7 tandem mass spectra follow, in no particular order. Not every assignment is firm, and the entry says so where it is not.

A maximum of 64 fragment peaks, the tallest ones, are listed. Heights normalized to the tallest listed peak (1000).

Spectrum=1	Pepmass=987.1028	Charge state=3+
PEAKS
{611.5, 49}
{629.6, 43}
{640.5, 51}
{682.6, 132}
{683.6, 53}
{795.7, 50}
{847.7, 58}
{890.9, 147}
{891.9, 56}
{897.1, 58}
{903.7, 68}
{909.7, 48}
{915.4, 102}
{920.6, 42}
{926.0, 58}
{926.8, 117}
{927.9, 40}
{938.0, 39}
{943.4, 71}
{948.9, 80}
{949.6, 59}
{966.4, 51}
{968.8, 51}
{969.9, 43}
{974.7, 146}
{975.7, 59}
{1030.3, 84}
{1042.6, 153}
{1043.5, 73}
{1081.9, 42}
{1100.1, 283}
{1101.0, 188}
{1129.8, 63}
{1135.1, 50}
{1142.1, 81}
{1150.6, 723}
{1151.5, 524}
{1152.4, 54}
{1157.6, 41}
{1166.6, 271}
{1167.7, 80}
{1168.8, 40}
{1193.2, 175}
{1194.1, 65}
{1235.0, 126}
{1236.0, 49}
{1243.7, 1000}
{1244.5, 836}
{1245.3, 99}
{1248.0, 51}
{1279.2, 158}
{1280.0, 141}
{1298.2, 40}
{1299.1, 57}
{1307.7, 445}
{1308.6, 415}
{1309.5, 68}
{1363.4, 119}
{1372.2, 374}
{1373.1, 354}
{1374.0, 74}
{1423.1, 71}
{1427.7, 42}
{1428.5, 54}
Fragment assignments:
682.6 → y(6)
926.0 → y(16)^2+
683.6 → y(6) isotope
Best candidate: LTEGAWTDTMASWSHDGEWIAFSSDR isolated at M+3 (50%)

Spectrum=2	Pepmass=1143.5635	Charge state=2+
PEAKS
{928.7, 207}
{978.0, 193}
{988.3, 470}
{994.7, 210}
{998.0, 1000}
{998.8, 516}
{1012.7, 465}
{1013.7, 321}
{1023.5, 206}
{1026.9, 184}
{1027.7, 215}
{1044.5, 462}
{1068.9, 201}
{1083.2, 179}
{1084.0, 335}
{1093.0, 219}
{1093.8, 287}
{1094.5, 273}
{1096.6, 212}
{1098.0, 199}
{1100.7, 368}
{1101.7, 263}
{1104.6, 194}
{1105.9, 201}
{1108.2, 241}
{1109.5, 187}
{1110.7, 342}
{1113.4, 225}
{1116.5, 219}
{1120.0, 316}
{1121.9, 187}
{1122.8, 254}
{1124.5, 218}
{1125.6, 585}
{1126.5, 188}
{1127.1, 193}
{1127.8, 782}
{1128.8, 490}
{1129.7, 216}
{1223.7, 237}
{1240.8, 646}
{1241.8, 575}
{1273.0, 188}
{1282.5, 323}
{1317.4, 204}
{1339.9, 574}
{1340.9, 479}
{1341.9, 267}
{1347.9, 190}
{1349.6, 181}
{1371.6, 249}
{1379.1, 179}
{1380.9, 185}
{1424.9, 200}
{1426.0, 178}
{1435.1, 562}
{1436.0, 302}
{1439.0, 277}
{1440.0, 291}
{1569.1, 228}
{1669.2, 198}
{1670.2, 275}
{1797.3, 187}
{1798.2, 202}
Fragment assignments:
1127.8 → y(10)
1240.8 → y(11)
1241.8 → y(11) isotope
1339.9 → y(12)
1128.8 → y(10) isotope
1340.9 → y(12) isotope
1012.7 → y(9)
1013.7 → y(9) isotope
1440.0 → y(13) isotope
1439.0 → y(13)
1027.7 → b(10)-17
994.7 → y(9)-18
928.7 → b(9)-17
1798.2 → y(17) isotope
1669.2 → y(15)
1273.0 → b(12)
1797.3 → y(17)
1026.9 → b(10)-18
Best candidate: LM[+15.9949]NLGATEVVLDSQFDSPGFK isolated at M+2 (65%)

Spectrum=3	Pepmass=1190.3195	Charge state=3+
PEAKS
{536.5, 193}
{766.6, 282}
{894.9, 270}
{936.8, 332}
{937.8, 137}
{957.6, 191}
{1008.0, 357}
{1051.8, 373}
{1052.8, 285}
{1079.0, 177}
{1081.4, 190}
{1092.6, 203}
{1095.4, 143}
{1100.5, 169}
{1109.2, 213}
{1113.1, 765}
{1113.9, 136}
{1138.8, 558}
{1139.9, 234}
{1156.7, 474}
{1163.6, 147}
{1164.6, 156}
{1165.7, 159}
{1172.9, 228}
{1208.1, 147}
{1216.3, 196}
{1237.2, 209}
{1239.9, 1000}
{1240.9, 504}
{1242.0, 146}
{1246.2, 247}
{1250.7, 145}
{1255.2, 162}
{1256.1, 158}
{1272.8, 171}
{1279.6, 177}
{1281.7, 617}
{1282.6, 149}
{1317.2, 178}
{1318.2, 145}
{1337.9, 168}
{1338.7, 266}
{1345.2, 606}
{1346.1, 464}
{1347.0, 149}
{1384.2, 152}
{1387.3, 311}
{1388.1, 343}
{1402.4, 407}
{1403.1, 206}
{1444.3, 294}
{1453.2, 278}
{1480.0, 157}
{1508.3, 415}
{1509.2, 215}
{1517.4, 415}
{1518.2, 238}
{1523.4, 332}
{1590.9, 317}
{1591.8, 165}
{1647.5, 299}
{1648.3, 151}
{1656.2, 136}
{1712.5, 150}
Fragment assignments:
1239.9 → y(11)
1113.1 → y(21)^2+
1345.2 → b(13)
1138.8 → y(10)
1240.9 → y(11) isotope
1346.1 → b(13) isotope
1051.8 → y(9)
1008.0 → b(10) or b(20)^2+
936.8 → y(8)
1387.3 → y(26)^2+
1052.8 → y(9) isotope
766.6 → y(6)
894.9 → b(9)
1139.9 → y(10) isotope
536.5 → y(4)
957.6 → b(19)^2+
1317.2 → b(26)^2+
1079.0 → b(11)
1337.9 → y(25)^2+
1208.1 → b(12)
1250.7 → b(25)-18^2+
937.8 → y(8) isotope
1656.2 → y(15)
Best candidate: LIALISAIVLAEHPGTTIVTDSITSDGLTEFIEK isolated at M+1 (90%)
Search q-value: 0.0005

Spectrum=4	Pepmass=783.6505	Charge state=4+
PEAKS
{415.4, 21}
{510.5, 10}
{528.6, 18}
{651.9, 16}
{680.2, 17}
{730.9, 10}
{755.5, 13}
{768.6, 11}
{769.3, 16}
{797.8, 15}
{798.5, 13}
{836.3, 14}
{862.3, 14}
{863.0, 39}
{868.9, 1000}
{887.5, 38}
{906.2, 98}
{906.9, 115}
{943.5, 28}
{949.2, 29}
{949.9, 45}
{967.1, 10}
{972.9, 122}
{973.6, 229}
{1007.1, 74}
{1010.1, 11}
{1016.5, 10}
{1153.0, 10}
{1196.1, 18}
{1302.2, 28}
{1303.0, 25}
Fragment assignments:
972.9 → y(27)^3+
906.2 → y(25)^3+
1007.1 → y(17)-18^2+
949.2 → y(26)^3+
415.4 → b(4)
Best candidate: ITAELPDSGGSAEIHETLLELDDANHILR isolated at M+2 (70%); ITAELPDSGGSAEIHETLLELDDAN[+0.9840]HILR isolated at M+1 (15%)
Protein match: Bet v I/Major latex protein domain-containing protein (SELMODRAFT_406131, D8R1D3)

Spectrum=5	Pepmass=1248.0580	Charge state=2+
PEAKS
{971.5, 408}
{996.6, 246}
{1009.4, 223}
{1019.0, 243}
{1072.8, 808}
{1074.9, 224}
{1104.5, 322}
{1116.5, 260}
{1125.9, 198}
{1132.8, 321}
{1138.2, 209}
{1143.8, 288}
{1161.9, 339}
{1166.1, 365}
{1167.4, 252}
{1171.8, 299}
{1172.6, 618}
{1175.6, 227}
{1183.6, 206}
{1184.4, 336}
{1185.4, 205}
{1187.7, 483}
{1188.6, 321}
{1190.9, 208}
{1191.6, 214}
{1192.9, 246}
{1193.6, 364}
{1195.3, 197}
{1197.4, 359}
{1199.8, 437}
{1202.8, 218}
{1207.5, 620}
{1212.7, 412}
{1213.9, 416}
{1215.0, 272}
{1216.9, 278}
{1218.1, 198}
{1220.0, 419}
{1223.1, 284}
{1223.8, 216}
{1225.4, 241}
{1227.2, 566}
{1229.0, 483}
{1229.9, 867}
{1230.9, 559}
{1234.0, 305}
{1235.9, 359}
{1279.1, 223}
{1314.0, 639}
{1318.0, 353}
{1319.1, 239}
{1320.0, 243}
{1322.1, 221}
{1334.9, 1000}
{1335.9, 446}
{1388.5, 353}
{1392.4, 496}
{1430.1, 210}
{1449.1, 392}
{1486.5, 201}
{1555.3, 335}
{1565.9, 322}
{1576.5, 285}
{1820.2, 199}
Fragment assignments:
1334.9 → y(11)
1072.8 → y(9)
1335.9 → y(11) isotope
971.5 → y(8)
1161.9 → b(11)
1184.4 → y(21)^2+
1171.8 → y(10)
1143.8 → b(11)-18
1820.2 → y(16)
Best candidate: QAEM[+15.9949]VTDEGAIYVTSNAGYNW[+31.9898]K (25%)

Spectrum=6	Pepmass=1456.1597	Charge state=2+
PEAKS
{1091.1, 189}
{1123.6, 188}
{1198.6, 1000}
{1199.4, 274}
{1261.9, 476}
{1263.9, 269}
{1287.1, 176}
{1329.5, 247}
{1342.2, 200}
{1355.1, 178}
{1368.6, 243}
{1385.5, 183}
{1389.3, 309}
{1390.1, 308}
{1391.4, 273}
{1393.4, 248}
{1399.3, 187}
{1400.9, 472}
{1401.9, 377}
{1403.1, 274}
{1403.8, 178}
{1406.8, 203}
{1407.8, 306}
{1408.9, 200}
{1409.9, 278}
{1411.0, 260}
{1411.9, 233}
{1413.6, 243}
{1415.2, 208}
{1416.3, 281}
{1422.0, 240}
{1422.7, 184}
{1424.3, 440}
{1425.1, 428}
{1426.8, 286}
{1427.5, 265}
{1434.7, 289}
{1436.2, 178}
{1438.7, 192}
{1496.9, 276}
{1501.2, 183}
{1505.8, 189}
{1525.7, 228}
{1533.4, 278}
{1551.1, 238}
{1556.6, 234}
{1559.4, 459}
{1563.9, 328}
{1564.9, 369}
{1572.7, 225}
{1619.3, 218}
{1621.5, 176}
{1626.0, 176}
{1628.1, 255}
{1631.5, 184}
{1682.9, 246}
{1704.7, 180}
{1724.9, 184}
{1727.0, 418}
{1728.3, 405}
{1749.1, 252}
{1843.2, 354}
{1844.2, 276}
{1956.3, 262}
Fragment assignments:
1564.9 → y(12)
1843.2 → y(14)
1844.2 → y(14) isotope
1956.3 → y(15)
1123.6 → y(9)
1626.0 → b(14)
Best candidate: VPSTPVEM[+15.9949]VLDYYN[+0.9840]YDYEFAEPPR (25%)

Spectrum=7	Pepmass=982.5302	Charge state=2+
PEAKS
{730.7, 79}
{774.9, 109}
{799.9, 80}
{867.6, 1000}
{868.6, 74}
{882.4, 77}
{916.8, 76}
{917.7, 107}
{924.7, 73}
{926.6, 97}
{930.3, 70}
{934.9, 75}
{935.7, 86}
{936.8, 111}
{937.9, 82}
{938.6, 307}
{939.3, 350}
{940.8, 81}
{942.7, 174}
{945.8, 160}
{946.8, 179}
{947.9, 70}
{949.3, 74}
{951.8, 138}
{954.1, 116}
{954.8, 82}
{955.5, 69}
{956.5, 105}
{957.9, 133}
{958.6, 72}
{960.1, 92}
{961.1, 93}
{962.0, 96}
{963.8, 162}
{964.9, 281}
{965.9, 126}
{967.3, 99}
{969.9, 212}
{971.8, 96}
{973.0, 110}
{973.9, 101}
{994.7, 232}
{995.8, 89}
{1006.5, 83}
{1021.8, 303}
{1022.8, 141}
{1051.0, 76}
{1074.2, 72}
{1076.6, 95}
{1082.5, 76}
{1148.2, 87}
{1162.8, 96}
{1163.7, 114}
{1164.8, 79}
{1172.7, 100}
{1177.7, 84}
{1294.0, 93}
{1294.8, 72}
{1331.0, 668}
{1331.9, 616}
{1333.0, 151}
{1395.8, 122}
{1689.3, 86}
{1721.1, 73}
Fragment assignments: none made
Best candidate: unidentified

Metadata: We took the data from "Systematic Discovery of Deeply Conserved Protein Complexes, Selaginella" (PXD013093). The sample was sourced from Selaginella moellendorffii. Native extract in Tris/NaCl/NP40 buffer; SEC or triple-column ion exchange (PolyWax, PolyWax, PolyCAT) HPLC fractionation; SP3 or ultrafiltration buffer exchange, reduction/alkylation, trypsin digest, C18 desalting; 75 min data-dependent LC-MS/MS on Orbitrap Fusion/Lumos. Proteolysis was carried out with trypsin. The mass spectrometer was Orbitrap Fusion Lumos. MS2 resolution: low (0.5 m/z tolerance).